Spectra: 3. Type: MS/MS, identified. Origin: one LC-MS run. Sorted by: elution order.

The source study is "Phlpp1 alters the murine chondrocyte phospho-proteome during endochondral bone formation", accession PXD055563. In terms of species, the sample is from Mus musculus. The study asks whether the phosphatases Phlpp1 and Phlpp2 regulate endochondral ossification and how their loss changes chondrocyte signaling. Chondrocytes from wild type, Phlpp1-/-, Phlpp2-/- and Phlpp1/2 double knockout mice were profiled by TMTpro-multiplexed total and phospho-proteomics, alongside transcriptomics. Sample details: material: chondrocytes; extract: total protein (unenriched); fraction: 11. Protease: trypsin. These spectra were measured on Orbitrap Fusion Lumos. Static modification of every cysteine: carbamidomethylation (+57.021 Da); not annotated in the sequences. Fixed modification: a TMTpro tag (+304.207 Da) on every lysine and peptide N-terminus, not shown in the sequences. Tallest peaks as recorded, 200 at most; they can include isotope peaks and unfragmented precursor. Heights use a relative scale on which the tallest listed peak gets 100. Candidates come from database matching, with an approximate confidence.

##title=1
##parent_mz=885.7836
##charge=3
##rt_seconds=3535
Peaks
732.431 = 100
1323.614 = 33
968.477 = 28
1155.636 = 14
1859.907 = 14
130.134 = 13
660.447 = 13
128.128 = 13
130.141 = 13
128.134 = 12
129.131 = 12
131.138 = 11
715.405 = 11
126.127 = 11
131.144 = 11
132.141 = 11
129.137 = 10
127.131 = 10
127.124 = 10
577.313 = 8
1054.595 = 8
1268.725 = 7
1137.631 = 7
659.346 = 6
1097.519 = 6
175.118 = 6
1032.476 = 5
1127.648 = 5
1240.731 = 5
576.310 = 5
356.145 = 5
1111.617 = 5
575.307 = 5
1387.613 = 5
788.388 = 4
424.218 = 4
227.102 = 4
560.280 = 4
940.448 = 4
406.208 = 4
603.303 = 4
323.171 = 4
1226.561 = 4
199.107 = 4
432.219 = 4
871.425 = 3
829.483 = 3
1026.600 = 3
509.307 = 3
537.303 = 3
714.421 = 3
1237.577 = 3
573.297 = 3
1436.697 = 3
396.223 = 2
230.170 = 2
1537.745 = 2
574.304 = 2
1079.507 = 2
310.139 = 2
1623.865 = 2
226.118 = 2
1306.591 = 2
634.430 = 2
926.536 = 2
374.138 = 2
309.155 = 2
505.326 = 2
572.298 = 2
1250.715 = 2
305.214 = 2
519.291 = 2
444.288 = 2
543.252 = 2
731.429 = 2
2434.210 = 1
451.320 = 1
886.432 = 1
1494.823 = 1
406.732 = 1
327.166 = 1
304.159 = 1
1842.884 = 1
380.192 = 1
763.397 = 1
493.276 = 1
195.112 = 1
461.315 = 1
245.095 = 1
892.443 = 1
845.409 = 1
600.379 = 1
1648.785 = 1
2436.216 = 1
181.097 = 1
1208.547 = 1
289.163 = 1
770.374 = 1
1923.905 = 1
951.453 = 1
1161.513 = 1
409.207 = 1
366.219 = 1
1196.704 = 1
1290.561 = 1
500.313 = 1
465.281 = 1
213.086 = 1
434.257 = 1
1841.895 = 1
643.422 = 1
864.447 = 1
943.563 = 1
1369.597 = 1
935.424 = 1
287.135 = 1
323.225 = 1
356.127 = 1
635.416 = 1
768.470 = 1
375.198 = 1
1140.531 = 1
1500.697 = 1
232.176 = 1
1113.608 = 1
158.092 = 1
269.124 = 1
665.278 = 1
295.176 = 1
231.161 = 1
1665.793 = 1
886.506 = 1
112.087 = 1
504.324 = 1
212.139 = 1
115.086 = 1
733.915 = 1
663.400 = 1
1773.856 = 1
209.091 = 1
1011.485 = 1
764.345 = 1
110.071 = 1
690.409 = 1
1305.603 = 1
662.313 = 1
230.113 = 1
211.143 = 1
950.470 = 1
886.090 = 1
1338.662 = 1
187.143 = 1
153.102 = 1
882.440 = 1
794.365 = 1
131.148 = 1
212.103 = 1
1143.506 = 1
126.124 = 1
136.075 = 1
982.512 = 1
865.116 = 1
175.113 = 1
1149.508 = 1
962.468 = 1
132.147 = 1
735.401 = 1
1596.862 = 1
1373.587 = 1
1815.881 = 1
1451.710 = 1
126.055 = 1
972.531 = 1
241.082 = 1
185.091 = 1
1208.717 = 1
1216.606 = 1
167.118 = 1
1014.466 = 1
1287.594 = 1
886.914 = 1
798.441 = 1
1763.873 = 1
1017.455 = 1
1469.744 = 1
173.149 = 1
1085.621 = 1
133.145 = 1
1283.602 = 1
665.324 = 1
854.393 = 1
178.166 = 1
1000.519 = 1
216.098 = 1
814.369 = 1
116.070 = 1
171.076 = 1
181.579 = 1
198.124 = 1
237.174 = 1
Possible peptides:
* RVGDPPQTLPEEPM[Oxidation]EVQGAER | 0.99
Calculated mass: 2654.3295 Da
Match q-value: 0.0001
Protein's organism: Mus musculus
Peak annotations: R-NH3 immonium 112.087 | tag reporter 126.124 | tag reporter 126.127 | tag reporter 127.124 | tag reporter 127.131 | tag reporter 128.128 | tag reporter 128.134 | tag reporter 129.131 | tag reporter 129.137 | tag reporter 130.134 | tag reporter 130.141 | tag reporter 131.138 | tag reporter 131.144 | tag reporter 131.148 | tag reporter 132.141 | tag reporter 132.147 | tag reporter 133.145 | y(1)-NH3+ 158.092 | PP-CO internal 167.118 | y(1)+ 175.118 | DP-CO internal 185.091 | PP internal 195.112 | PQ-CO internal 198.124 | PE-CO internal 199.107 | PE-H2O internal 209.091 | LP internal 211.143 | QT-H2O internal 212.103 | DP internal 213.086 | PQ internal 226.118 | PE internal 227.102 | QT internal 230.113 | b(1)++ 231.161 | PM[Oxidation] internal 245.095 | y(2)-NH3+ 287.135 | y(2)+ 304.159 | cleaved tag 305.214 | PQT-H2O internal 309.155 | DPP internal 310.139 | PPQ internal 323.171 | PQT internal 327.166 | EPM[Oxidation]-H2O internal 356.127 | PEE internal 356.145 | EPM[Oxidation] internal 374.138 | y(3)+ 375.198 | b(5)-NH3++ 406.732 | PPQT internal 424.218 | y(4)+ 432.219 | b(1)+ 461.315 | b(7)-NH3++ 519.291 | PPQTL internal 537.303 | y(5)-NH3+ 543.252 | y(5)+ 560.280 | b(3)-NH3+ 600.379 | y(6)+ 659.346 | b(4)-H2O+ 714.421 | b(4)-NH3+ 715.405 | b(4)+ 732.431 | y(7)-H2O+ 770.374 | y(7)+ 788.388 | b(5)+ 829.483 | parent-CH4SO+++ 864.447 | y(8)-CH4SO+ 871.425 | b(6)+ 926.536 | y(8)+ 935.424 | y(9)-CH4SO+ 968.477 | y(9)-H2O+ 1014.466 | a(7)+ 1026.600 | y(9)+ 1032.476 | b(7)+ 1054.595 | y(10)-CH4SO+ 1097.519 | a(8)+ 1127.648 | b(8)-H2O+ 1137.631 | y(10)-H2O+ 1143.506 | b(8)+ 1155.636 | y(10)+ 1161.513 | y(11)-CH4SO+ 1226.561 | a(9)+ 1240.731 | b(9)-H2O+ 1250.715 | b(9)+ 1268.725 | y(11)+ 1290.561 | y(12)-CH4SO+ 1323.614 | y(12)-H2O+ 1369.597 | y(12)+ 1387.613 | y(13)-CH4SO+ 1436.697 | b(11)+ 1494.823 | y(13)+ 1500.697 | y(14)-CH4SO+ 1537.745 | b(12)+ 1623.865 | y(17)-CH4SO+ 1859.907 | y(17)+ 1923.905

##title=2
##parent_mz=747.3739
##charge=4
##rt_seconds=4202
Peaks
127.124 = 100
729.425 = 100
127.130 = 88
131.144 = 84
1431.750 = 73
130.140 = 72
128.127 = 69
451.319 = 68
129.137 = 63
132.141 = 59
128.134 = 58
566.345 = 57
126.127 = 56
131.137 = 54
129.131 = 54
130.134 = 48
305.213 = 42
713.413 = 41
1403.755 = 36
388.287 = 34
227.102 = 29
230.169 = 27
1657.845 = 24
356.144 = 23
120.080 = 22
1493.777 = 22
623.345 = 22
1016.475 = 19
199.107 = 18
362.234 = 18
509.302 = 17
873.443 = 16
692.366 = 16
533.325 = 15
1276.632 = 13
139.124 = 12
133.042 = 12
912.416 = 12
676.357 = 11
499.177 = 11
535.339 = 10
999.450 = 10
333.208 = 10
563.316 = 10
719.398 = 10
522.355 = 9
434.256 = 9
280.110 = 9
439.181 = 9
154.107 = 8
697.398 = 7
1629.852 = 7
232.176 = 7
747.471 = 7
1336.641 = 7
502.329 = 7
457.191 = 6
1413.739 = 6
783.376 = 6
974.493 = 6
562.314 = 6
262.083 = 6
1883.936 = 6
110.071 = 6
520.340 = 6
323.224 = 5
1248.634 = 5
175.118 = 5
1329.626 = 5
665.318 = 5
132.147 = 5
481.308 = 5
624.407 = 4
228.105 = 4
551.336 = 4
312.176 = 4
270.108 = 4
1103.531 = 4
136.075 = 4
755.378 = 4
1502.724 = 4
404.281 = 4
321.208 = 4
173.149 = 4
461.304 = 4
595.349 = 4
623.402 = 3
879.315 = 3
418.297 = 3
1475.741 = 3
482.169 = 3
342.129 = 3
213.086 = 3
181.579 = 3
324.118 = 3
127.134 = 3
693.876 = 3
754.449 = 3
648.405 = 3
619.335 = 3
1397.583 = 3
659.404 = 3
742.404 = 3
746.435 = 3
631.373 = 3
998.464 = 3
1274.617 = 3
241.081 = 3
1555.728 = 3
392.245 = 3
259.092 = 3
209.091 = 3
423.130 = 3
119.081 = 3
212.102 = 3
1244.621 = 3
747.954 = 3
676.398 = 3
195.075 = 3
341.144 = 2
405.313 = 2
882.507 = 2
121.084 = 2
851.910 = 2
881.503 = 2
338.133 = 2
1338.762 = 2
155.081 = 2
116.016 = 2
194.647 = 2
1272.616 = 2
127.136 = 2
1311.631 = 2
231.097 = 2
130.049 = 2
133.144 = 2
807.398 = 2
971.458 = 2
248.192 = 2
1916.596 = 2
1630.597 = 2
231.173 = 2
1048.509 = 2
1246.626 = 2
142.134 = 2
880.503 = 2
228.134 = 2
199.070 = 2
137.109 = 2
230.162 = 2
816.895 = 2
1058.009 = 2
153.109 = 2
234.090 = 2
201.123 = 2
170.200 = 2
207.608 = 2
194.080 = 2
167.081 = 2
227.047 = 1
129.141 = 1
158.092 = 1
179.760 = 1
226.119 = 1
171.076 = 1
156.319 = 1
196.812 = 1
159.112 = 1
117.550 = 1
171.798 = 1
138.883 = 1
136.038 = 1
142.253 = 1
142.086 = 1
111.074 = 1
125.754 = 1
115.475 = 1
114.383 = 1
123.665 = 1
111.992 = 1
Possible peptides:
* GFNCESKPEPEETCFDK | 0.99
Calculated mass: 2985.4670 Da
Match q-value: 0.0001
Protein's organism: Mus musculus
Peak annotations: F immonium 120.080 | F immonium 13C 121.084 | tag reporter 126.127 | tag reporter 127.124 | tag reporter 127.130 | tag reporter 127.134 | tag reporter 127.136 | tag reporter 128.127 | tag reporter 128.134 | tag reporter 129.131 | tag reporter 129.137 | tag reporter 129.141 | tag reporter 130.134 | tag reporter 130.140 | tag reporter 131.137 | tag reporter 131.144 | tag reporter 132.141 | tag reporter 132.147 | C(cam) immonium 133.042 | tag reporter 133.144 | cleaved tag 305.213 | EPE-H2O internal 338.133 | EPE internal 356.144 | b(1)+ 362.234 | CFD internal 423.130 | y(1)+ 451.319 | PEET internal 457.191 | a(2)+ 481.308 | b(2)+ 509.302 | y(2)+ 566.345 | a(3)+ 595.349 | b(3)+ 623.345 | KPE internal 659.404 | y(8)++ 665.318 | y(3)+ 713.413 | ESKP internal 746.435 | a(4)+ 755.378 | b(4)+ 783.376 | y(4)+ 873.443 | b(5)+ 912.416 | a(6)+ 971.458 | y(5)+ 974.493 | b(6)+ 999.450 | b(13)-H2O++ 1048.509 | y(6)+ 1103.531 | y(8)+ 1329.626 | a(7)+ 1403.755 | b(7)-H2O+ 1413.739 | b(7)+ 1431.750 | y(10)+ 1555.728 | a(9)+ 1629.852 | b(9)+ 1657.845 | b(11)+ 1883.936

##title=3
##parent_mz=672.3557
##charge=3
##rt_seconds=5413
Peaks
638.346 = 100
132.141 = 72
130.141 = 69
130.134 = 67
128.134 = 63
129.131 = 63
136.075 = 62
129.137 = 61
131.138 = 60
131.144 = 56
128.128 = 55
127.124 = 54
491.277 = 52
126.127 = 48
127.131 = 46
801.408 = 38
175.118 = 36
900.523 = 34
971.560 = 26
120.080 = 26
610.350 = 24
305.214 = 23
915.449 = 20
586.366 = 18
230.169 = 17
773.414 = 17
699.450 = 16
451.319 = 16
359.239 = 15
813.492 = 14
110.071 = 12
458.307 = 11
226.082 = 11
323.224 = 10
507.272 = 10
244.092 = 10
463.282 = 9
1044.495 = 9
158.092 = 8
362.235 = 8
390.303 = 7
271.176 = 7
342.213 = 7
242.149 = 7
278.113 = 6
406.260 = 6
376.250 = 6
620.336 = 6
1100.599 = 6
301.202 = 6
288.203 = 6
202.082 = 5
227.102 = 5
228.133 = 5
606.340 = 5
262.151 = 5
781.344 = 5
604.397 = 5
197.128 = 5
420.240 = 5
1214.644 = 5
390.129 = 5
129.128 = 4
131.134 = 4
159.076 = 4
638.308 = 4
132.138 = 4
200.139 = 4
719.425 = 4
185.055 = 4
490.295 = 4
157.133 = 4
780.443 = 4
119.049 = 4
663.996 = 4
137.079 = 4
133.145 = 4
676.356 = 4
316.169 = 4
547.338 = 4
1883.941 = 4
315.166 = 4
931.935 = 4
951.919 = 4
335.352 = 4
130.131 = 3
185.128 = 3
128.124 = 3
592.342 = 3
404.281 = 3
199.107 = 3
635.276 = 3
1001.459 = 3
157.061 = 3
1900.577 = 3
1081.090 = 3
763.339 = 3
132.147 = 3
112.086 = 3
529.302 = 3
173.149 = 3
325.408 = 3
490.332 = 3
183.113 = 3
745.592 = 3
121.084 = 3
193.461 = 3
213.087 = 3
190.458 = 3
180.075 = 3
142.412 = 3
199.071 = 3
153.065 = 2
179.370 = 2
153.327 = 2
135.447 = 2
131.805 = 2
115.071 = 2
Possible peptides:
* GEFYNEASNLQVAIR | 0.99
Calculated mass: 2014.0444 Da
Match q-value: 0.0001
Protein's organism: Mus musculus
Peak annotations: R-NH3 immonium 112.086 | F immonium 120.080 | F immonium 13C 121.084 | tag reporter 126.127 | tag reporter 127.124 | tag reporter 127.131 | tag reporter 128.124 | tag reporter 128.128 | tag reporter 128.134 | tag reporter 129.128 | tag reporter 129.131 | tag reporter 129.137 | tag reporter 130.131 | tag reporter 130.134 | tag reporter 130.141 | tag reporter 131.134 | tag reporter 131.138 | tag reporter 131.144 | tag reporter 132.138 | tag reporter 132.141 | tag reporter 132.147 | tag reporter 133.145 | Y immonium 136.075 | Y immonium 13C 137.079 | AI-CO internal 157.133 | y(1)-NH3+ 158.092 | AS internal 159.076 | y(1)+ 175.118 | AI internal 185.128 | NL-CO internal 200.139 | SN internal 202.082 | NE-H2O internal 226.082 | NL internal 228.133 | LQ internal 242.149 | NE internal 244.092 | y(2)-NH3+ 271.176 | YN internal 278.113 | y(2)+ 288.203 | cleaved tag 305.214 | SNL internal 315.166 | y(3)-NH3+ 342.213 | y(3)+ 359.239 | b(1)+ 362.235 | y(4)+ 458.307 | a(2)+ 463.282 | b(2)+ 491.277 | y(5)+ 586.366 | a(3)+ 610.350 | b(3)-H2O+ 620.336 | b(3)+ 638.346 | y(6)+ 699.450 | a(4)+ 773.414 | b(4)+ 801.408 | y(7)+ 813.492 | y(8)+ 900.523 | b(5)+ 915.449 | y(9)+ 971.560 | b(6)+ 1044.495 | y(10)+ 1100.599 | y(11)+ 1214.644